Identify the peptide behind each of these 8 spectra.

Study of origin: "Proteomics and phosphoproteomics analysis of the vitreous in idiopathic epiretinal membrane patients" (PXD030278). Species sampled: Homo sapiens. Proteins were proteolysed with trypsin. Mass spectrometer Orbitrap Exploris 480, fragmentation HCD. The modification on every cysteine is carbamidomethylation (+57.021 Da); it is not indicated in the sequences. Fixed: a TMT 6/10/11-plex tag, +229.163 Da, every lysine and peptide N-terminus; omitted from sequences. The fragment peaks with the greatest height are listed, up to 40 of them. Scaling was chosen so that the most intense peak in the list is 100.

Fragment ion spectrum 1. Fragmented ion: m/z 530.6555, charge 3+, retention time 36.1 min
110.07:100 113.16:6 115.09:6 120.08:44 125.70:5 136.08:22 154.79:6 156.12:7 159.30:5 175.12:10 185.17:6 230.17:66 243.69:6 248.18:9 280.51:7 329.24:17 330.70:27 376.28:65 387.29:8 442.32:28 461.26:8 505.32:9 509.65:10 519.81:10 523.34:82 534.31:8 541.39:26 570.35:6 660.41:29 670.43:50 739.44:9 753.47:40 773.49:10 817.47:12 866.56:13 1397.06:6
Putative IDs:
1. VIVEM[Oxidation]IHFK	very high, 99%
Fragment annotation: {"110.07": "Imm-H", "523.34": "y2", "230.17": "whole tag", "376.28": "y1", "670.43": "b4", "120.08": "Imm-F", "753.47": "b5-CH4SO", "660.41": "y3", "442.32": "b2", "330.70": "y3^2", "541.39": "b3", "329.24": "b1", "866.56": "b6-CH4SO", "817.47": "b5", "773.49": "y4", "534.31": "b7^2"}

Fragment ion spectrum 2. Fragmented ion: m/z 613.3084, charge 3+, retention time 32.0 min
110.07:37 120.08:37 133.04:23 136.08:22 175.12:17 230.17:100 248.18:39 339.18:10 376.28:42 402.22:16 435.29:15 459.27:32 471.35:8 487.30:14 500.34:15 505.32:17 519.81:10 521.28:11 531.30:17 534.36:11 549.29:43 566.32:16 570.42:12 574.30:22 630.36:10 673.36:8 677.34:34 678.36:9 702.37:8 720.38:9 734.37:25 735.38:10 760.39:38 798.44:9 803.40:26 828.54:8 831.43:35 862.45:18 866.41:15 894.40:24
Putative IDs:
1. DGFQGCLASVDLNGR	very high, 99%
Fragment annotation: {"230.17": "whole tag", "549.29": "b3", "760.39": "y7", "120.08": "Imm-F", "831.43": "y8", "677.34": "b4", "459.27": "y4", "734.37": "b5", "894.40": "b6", "133.04": "Imm-C(cam)", "574.30": "y5", "175.12": "y1", "402.22": "b2", "521.28": "a3", "673.36": "y6"}

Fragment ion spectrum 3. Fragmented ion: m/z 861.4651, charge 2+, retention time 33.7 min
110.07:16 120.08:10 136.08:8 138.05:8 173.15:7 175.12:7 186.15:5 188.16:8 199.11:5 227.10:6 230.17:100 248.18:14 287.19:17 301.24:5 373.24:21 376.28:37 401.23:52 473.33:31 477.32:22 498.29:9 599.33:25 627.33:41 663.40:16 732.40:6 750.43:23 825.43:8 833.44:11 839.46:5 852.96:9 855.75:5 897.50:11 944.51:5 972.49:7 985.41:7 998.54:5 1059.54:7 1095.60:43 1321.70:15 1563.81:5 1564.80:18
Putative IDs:
1. GNPEPTFSWTK	very high, 99%
Fragment annotation: {"230.17": "whole tag", "401.23": "b2", "1095.60": "y7", "627.33": "b4", "376.28": "y1", "599.33": "a4", "750.43": "y4", "477.32": "y2", "373.24": "a2", "287.19": "b1", "663.40": "y3", "1321.70": "y9", "897.50": "y5", "120.08": "Imm-F", "852.96": "precursor-NH3^2", "498.29": "b3", "825.43": "b6", "1059.54": "b8", "227.10": "int PE", "199.11": "int PT", "998.54": "y6"}

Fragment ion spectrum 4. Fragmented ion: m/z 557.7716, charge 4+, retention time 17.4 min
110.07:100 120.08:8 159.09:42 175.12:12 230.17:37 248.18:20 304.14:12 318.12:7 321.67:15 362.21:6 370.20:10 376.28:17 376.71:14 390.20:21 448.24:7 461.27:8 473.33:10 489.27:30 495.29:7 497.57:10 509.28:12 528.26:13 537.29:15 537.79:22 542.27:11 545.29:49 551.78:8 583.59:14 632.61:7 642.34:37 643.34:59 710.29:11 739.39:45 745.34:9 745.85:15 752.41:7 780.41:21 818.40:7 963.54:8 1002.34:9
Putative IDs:
1. CVPGHPSHWSDPPPICR	very high, 99%
Fragment annotation: {"110.07": "Imm-H", "643.34": "b4", "545.29": "y4", "739.39": "y6", "159.09": "Imm-W", "230.17": "whole tag", "642.34": "y5", "489.27": "b2", "780.41": "b5", "390.20": "b1", "321.67": "y5^2", "745.85": "b11^2 13C", "528.26": "y4-NH3", "175.12": "y1", "710.29": "int PSHWSD", "542.27": "b8-H2O^2", "370.20": "y6^2", "745.34": "b11^2", "461.27": "a2", "448.24": "y3", "318.12": "y2-NH3", "752.41": "a5", "362.21": "a1"}

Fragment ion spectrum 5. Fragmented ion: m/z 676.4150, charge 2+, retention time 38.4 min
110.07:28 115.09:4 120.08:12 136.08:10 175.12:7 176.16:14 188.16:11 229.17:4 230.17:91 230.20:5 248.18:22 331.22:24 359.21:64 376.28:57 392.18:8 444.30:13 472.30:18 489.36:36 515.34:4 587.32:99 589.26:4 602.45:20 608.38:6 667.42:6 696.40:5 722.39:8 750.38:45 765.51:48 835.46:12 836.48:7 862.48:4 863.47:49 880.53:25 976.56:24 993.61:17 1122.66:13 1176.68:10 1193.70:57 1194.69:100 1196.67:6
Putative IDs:
1. ELDYLIK	very high, 99%
Fragment annotation: {"587.32": "b3", "230.17": "whole tag", "359.21": "b1", "376.28": "y1", "863.47": "b5", "765.51": "y4", "750.38": "b4", "489.36": "y2", "880.53": "y5", "976.56": "b6", "331.22": "a1", "602.45": "y3", "472.30": "b2", "993.61": "y6", "444.30": "a2", "136.08": "Imm-Y", "722.39": "a4", "392.18": "int LDY", "667.42": "precursor-H2O^2"}

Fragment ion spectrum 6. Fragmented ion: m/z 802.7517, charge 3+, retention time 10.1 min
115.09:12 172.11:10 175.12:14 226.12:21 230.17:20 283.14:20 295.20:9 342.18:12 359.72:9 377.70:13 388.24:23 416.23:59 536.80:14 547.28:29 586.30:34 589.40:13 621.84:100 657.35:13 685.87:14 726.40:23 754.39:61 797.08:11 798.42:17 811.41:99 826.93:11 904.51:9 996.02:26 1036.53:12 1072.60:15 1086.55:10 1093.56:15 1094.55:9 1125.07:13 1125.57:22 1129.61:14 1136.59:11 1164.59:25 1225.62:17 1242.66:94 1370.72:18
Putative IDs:
1. GEPGSAGPQGPPGPSGEEGKR	high, 90%
Fragment annotation: {"621.84": "y10^2", "1242.66": "y10", "754.39": "y13-NH3^2", "416.23": "b2", "996.02": "y19^2", "1164.59": "b11", "388.24": "a2", "226.12": "int PQ", "283.14": "int GPQ", "230.17": "whole tag", "1225.62": "y10-NH3", "175.12": "y1", "589.40": "y3", "797.08": "precursor-NH3^3", "1136.59": "a11", "295.20": "y3^2", "359.72": "y4^2", "904.51": "y6"}

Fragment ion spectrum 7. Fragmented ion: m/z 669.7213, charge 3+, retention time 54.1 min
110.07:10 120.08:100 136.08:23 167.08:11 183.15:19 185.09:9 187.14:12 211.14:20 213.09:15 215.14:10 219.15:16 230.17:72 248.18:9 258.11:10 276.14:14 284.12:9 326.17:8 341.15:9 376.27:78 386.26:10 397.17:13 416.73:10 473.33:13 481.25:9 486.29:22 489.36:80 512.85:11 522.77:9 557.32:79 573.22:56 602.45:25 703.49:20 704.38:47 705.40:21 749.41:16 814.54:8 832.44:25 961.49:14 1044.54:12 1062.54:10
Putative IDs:
1. NAAAFQETLETLIK	very high, 99%
Fragment annotation: {"120.08": "Imm-F", "489.36": "y2", "557.32": "b4", "376.27": "y1", "230.17": "whole tag", "704.38": "b5", "602.45": "y3", "832.44": "b6", "486.29": "b3", "703.49": "y4", "276.14": "int FQ", "961.49": "b7", "1044.54": "b8-H2O", "187.14": "int TL-CO", "258.11": "int QE", "215.14": "int TL", "1062.54": "b8"}

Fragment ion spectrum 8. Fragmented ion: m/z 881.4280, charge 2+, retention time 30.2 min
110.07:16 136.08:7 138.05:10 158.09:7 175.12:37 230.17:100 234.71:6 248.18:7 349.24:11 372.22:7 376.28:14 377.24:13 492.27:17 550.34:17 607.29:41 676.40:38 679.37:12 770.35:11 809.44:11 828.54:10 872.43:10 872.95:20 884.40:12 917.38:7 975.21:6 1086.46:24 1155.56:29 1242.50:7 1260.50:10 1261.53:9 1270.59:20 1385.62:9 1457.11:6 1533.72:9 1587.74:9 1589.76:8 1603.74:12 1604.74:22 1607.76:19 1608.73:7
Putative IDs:
1. FDDYNSDSSLTLR	very high, 99%
Fragment annotation: {"230.17": "whole tag", "607.29": "b3", "676.40": "y6", "175.12": "y1", "1155.56": "y10", "1086.46": "b7", "1270.59": "y11", "492.27": "b2", "377.24": "b1", "884.40": "b5", "349.24": "a1", "770.35": "b4", "872.43": "precursor-H2O^2", "1385.62": "y12", "1587.74": "b12", "1242.50": "b9-H2O", "136.08": "Imm-Y", "158.09": "y1-NH3", "372.22": "y3-NH3"}